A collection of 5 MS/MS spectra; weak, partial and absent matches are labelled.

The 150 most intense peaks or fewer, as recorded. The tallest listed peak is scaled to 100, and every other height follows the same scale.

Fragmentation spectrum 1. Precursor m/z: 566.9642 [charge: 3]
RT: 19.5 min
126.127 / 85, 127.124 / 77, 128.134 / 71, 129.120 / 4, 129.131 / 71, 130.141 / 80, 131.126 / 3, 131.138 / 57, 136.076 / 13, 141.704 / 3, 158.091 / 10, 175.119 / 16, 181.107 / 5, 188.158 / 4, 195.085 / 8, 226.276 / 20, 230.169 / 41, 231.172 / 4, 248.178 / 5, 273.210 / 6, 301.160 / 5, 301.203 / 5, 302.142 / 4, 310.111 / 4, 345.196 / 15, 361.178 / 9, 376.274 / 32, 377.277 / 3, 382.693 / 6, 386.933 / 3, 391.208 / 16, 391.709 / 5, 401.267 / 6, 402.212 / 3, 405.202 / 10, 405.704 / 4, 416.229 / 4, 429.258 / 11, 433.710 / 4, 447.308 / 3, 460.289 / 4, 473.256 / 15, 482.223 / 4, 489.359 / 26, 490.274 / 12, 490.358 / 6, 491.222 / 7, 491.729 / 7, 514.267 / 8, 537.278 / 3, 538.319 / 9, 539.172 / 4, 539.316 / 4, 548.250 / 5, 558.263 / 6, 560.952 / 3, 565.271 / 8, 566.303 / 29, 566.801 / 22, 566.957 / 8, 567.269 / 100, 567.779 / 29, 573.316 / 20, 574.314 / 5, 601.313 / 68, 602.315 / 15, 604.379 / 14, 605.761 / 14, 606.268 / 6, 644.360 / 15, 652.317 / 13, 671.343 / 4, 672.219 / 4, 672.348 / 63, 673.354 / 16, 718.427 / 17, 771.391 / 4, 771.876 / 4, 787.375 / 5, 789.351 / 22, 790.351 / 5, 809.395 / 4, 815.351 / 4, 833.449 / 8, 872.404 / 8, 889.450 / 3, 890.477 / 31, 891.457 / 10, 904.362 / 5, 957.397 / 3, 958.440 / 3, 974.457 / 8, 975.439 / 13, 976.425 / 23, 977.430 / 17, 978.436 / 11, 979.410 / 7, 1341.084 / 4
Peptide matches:
* [TMT6plex]-DAGQAHGDNDIK[TMT6plex] [0.99]
Formula: C65[13C]8H117N19[15N]2O25
Theoretical neutral mass: 1697.8739 Da
Mass error: -1.8 ppm
Matched intensity: 61%
Cleavages seen: 11 of 11
Source protein: Tudor domain-containing protein 7 (TDRD7, Q8NHU6)
Identified fragments:
ion	m/z
reporter	126.127
reporter	127.124
reporter	128.134
reporter	129.131
reporter	130.141
reporter	131.138
int. HG	195.085
cleaved tag	230.169
cleaved tag+i	231.172
int. HGD	310.111
b1	345.196
y1	376.274
y1+i	377.277
b6^2	405.202
b6^2+i	405.704
b2	416.229
b7^2	433.710
b3	473.256
b8-H2O^2	482.223
y2	489.359
y2+i	490.358
b8^2	491.222
b8^2+i	491.729
y7^2	514.267
b9^2	548.250
p-H2O^3	560.952
a4	573.316
a4+i	574.314
b4	601.313
b4+i	602.315
y3	604.379
b10^2	605.761
b10^2+i	606.268
b5	672.348
b5+i	673.354
y4	718.427
b6	809.395
y5	833.449
y6	890.477

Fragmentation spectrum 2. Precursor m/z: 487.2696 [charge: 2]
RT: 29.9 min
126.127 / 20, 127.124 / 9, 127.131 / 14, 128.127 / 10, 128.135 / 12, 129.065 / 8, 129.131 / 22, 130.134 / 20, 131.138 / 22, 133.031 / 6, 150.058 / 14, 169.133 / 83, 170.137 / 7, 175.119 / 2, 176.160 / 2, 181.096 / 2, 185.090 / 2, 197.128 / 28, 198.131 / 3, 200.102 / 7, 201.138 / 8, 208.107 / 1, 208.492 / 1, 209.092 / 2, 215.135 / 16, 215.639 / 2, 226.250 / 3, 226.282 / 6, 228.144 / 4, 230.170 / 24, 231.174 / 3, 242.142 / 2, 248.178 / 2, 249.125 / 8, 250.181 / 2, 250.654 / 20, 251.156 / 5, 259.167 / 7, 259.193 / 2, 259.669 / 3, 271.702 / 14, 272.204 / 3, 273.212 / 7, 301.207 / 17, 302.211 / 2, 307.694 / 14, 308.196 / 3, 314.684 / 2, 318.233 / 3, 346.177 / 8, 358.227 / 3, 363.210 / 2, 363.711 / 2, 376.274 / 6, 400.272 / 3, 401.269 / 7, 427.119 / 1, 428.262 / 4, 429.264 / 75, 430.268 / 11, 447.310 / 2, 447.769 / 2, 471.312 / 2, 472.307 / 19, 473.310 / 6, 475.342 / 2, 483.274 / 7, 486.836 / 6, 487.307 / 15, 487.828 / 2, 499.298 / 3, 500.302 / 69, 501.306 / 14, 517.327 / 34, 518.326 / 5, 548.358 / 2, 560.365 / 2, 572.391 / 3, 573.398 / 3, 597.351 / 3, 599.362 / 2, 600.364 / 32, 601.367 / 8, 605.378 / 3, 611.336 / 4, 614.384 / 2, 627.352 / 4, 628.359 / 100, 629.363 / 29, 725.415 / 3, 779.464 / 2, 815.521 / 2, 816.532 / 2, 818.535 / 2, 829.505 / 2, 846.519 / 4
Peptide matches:
* [TMT6plex]-AQAQPVM [0.99]
Formula: C39[13C]4H73N10[15N]O12S
Theoretical neutral mass: 972.5265 Da
Mass error: -1.9 ppm
Matched intensity: 72%
Cleavages seen: 6 of 6
Source protein: ATP synthase peripheral stalk subunit b, mitochondrial (ATP5PB, P24539)
Identified fragments:
ion	m/z
reporter	126.127
reporter	127.124
reporter	127.131
reporter	128.127
reporter	128.135
reporter	129.131
reporter	130.134
reporter	131.138
y1	150.058
int. PV-CO	169.133
int. PV-CO+i	170.137
int. PV	197.128
int. PV+i	198.131
int. QA	200.102
cleaved tag	230.170
cleaved tag+i	231.174
y2	249.125
a1	273.212
b1	301.207
b1+i	302.211
y3	346.177
a2	401.269
b2	429.264
b2+i	430.268
a3	472.307
a3+i	473.310
b3-NH3	483.274
b3	500.302
b3+i	501.306
a4	600.364
a4+i	601.367
b4-NH3	611.336
b4	628.359
b4+i	629.363
b5	725.415

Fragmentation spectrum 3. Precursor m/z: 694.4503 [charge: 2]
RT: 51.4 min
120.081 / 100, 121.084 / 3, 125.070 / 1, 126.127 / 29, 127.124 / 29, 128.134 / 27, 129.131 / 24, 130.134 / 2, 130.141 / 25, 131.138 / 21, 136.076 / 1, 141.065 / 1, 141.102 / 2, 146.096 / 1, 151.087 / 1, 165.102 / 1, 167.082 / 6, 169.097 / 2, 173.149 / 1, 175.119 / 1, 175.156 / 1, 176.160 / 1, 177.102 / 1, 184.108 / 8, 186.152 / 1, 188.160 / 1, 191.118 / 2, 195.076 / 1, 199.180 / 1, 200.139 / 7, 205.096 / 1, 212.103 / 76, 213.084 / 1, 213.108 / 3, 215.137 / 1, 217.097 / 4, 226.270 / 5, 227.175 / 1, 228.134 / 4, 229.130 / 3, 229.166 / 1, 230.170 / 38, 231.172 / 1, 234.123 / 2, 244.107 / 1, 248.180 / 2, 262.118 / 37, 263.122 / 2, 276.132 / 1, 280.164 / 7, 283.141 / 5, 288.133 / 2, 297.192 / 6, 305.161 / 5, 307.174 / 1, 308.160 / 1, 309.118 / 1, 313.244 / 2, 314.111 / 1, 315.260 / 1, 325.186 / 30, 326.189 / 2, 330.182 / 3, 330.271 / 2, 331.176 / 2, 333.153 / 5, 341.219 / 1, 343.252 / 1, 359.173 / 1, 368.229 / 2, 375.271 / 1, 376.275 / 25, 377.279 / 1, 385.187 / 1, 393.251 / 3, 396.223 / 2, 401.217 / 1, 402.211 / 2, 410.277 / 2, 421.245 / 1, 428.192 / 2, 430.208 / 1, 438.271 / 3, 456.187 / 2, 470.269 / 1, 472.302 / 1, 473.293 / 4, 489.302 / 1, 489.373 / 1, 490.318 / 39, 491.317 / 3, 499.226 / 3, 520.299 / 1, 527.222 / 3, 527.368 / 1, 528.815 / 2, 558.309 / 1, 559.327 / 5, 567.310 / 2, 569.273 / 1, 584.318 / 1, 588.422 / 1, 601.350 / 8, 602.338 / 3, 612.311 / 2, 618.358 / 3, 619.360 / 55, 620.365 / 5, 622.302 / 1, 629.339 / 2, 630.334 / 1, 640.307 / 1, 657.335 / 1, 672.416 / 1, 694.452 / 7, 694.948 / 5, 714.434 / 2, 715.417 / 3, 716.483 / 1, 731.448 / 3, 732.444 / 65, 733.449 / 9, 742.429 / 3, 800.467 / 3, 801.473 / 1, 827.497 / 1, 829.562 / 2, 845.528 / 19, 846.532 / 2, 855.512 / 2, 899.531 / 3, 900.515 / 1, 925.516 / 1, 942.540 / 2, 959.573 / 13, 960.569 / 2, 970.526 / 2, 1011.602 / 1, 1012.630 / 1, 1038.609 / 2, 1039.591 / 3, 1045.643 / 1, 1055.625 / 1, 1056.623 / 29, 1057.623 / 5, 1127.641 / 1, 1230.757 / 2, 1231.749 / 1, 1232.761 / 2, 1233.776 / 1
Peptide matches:
* [TMT6plex]-LTDLQVIK[TMT6plex] [0.55]
Identified fragments:
ion	m/z
reporter	126.127
reporter	127.124
reporter	128.134
reporter	129.131
reporter	130.134
reporter	130.141
reporter	131.138
cleaved tag	230.170
cleaved tag+i	231.172
a1	315.260
b1	343.252
y1	376.275
y1+i	377.279
b3	559.327
y3	588.422
b4	672.416
y4	716.483
b5	800.467
b5+i	801.473
y5	829.562
b6	899.531
b7	1012.630
y7	1045.643

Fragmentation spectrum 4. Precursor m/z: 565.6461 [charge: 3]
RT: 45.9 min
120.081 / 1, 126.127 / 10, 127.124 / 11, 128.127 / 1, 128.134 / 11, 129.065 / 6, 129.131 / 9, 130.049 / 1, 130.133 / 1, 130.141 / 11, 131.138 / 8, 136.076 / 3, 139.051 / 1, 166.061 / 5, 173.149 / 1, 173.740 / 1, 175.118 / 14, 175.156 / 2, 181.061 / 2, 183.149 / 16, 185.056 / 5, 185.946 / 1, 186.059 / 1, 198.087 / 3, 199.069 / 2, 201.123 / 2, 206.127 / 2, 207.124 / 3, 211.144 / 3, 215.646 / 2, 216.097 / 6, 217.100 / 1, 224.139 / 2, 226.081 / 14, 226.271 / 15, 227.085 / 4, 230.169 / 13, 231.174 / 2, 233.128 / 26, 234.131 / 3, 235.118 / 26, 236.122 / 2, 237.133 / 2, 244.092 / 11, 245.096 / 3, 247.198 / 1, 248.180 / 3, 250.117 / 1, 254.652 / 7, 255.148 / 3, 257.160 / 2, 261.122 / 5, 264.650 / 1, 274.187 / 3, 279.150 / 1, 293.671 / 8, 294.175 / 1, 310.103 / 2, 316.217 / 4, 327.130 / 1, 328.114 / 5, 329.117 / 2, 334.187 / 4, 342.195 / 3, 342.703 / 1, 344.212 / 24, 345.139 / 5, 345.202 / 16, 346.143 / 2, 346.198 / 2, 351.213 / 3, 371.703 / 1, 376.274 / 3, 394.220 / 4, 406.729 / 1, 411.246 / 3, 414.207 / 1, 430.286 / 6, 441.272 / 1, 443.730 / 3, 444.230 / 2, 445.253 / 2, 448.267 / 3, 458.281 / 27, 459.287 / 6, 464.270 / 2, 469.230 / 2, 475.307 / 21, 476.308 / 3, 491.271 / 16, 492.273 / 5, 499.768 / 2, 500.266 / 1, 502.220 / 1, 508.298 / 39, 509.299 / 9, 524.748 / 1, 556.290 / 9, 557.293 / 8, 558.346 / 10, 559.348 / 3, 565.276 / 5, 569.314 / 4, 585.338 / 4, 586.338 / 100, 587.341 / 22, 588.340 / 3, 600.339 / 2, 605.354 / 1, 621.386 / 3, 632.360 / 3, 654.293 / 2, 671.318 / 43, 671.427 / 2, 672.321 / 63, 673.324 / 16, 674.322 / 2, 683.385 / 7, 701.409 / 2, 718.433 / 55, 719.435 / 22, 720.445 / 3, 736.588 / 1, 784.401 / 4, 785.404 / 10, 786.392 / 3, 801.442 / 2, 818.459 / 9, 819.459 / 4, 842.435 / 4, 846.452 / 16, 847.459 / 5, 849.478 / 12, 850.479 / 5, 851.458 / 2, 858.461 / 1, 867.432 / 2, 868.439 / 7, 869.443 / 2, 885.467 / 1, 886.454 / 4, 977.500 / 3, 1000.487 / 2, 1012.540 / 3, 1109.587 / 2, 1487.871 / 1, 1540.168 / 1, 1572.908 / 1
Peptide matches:
* [TMT6plex]-DLQPYMPIPHVR [0.99]
Formula: C75[13C]4H124N19[15N]O19S
Theoretical neutral mass: 1693.9177 Da
Mass error: -0.7 ppm
Matched intensity: 59%
Cleavages seen: 11 of 11
Source protein: Inner nuclear membrane protein Man1 (LEMD3, Q9Y2U8)
Identified fragments:
ion	m/z
reporter	126.127
reporter	127.124
reporter	128.127
reporter	128.134
reporter	129.131
reporter	130.133
reporter	130.141
reporter	131.138
imm Y	136.076
y1	175.118
int. PI-CO	183.149
y3^2	206.127
int. PH-CO	207.124
int. PI	211.144
cleaved tag	230.169
cleaved tag+i	231.174
int. PY-CO	233.128
int. PY-CO+i	234.131
int. PH	235.118
int. PH+i	236.122
int. HV	237.133
y4^2	254.652
y2-NH3	257.160
int. PY	261.122
y2	274.187
int. PHV	334.187
b1	345.202
y3-NH3	394.220
y3	411.246
a2	430.286
int. PIPH	445.253
b2	458.281
b2+i	459.287
y4-NH3	491.271
y4-NH3+i	492.273
y4	508.298
y4+i	509.299
a3	558.346
a3+i	559.348
b3-NH3	569.314
b3	586.338
b3+i	587.341
b3+2i	588.340
y5	621.386
b4	683.385
y6-NH3	701.409
y6	718.433
y6+i	719.435
y6+2i	720.445
a5	818.459
a5+i	819.459
b5	846.452
b5+i	847.459
y7	849.478
y7+i	850.479
b6	977.500
y8	1012.540
y9	1109.587

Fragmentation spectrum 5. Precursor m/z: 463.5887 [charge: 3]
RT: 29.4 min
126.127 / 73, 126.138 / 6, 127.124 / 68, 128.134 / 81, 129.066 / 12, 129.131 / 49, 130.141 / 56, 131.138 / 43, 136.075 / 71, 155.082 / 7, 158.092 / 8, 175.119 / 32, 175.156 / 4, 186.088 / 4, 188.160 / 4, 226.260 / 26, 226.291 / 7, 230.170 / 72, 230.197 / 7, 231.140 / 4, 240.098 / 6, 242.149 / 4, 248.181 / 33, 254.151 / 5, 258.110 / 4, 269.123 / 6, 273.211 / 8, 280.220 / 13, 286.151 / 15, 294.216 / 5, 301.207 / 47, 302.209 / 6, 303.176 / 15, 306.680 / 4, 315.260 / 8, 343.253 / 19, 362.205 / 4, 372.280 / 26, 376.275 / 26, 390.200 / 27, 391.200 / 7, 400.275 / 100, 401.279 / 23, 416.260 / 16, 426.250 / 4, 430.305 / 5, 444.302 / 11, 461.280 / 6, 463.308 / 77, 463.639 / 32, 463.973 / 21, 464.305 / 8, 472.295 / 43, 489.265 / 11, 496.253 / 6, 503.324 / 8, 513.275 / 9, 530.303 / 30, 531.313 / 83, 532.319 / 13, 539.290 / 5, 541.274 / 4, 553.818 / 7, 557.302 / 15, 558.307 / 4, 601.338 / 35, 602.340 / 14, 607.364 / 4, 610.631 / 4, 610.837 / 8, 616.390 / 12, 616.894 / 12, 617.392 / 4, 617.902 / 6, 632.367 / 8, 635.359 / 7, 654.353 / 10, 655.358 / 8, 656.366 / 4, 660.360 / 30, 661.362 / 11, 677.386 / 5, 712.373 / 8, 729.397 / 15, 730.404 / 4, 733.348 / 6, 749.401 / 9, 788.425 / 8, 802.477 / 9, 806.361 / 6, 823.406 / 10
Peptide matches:
* [TMT6plex]-AVMEQANLQR [0.99]
Formula: C55[13C]4H102N17[15N]O18S
Theoretical neutral mass: 1387.7445 Da
Mass error: -0.1 ppm
Matched intensity: 60%
Cleavages seen: 9 of 9
Source protein: Heat shock 70 kDa protein 4L (HSPA4L, O95757)
Identified fragments:
ion	m/z
reporter	126.127
reporter	127.124
reporter	128.134
reporter	129.131
reporter	130.141
reporter	131.138
y1-NH3	158.092
y1	175.119
int. AN	186.088
cleaved tag	230.170
int. EQ-H2O	240.098
int. LQ	242.149
int. EQ	258.110
a1	273.211
y2-NH3	286.151
b1	301.207
b1+i	302.209
y2	303.176
a2	372.280
b2	400.275
b2+i	401.279
y3	416.260
a3	503.324
y4-NH3	513.275
y4	530.303
b3	531.313
b3+i	532.319
y5	601.338
y5+i	602.340
a4	632.367
b4	660.360
b4+i	661.362
y6-NH3	712.373
y6	729.397
y6+i	730.404
b5	788.425

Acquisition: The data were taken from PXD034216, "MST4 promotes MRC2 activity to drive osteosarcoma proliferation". Sample from Homo sapiens. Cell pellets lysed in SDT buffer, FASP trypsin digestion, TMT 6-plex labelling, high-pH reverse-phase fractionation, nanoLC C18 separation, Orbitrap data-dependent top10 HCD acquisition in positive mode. Sample conditions: strain: SaOS-2; material: osteosarcoma cells; tmt mix: MST4 overexpression and empty vector control, three replicates each. The peptides come from proteins digested with trypsin. Acquisition: HCD on Orbitrap Fusion.